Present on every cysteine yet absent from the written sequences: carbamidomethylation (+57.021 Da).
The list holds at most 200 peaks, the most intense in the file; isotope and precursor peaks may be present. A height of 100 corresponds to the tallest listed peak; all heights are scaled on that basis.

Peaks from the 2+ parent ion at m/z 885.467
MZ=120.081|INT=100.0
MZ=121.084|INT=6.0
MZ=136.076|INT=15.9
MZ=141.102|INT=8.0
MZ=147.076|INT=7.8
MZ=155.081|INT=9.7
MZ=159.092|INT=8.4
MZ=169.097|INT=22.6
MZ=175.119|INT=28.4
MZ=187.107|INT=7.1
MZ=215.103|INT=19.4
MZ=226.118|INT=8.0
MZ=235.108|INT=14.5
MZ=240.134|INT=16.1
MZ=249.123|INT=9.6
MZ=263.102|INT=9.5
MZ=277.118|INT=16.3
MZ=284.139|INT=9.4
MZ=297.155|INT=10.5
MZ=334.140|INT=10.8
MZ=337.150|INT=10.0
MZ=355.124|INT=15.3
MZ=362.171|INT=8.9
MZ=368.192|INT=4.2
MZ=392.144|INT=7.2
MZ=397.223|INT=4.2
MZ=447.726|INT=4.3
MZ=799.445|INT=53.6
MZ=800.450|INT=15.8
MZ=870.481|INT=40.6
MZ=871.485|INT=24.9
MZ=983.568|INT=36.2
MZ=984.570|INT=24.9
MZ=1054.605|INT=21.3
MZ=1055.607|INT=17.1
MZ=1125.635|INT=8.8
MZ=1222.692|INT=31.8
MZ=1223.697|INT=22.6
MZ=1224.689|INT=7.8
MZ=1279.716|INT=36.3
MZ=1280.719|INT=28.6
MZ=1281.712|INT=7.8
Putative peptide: VDFEGPAAIAPWLVER (confident, 99%)
Elemental formula: C83H124N20O23
Calculated mass: 1768.9148 Da
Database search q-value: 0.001
Neutral mass: 1768.919 Da
Peak assignments:
- 120.081: imm. F
- 121.084: imm. F 13C
- 141.102: int(PA-CO)
- 155.081: int(GP)
- 159.092: imm. W
- 169.097: int(PA)
- 175.119: y1
- 187.107: a2
- 215.103: b2
- 226.118: int(GPA)
- 235.108: int(DF-CO)
- 240.134: int(PAA)
- 249.123: int(FE-CO)
- 263.102: int(DF)
- 277.118: int(FE)
- 284.139: int(PW)
- 297.155: int(GPAA)
- 334.140: int(FEG)
- 362.171: b3
- 392.144: int(DFE)
- 397.223: int(PWL)
- 799.445: y6
- 800.450: y6 13C
- 870.481: y7
- 871.485: y7 13C
- 983.568: y8
- 984.570: y8 13C
- 1054.605: y9
- 1055.607: y9 13C
- 1125.635: y10
- 1222.692: y11
- 1223.697: y11 13C
- 1224.689: y11 13C2
- 1279.716: y12
- 1280.719: y12 13C
- 1281.712: y12 13C2

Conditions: Organism of origin: Synechococcus elongatus PCC 7942 = FACHB-805. Isolated thylakoid membranes digested in-solution with trypsin (Rapigest, ammonium bicarbonate), C18 StageTip desalting; nanoLC-MS/MS on a Q Exactive in data-dependent top-10 mode; label-free quantification in Progenesis QI. Sample conditions: strain: PCC 7942; material: isolated thylakoid membranes; genotype: wild type; medium: BG11; treatment: growth light (40 µmol photons m-2 s-1); time: 14 days. Digestion: trypsin. Spectra from Q Exactive.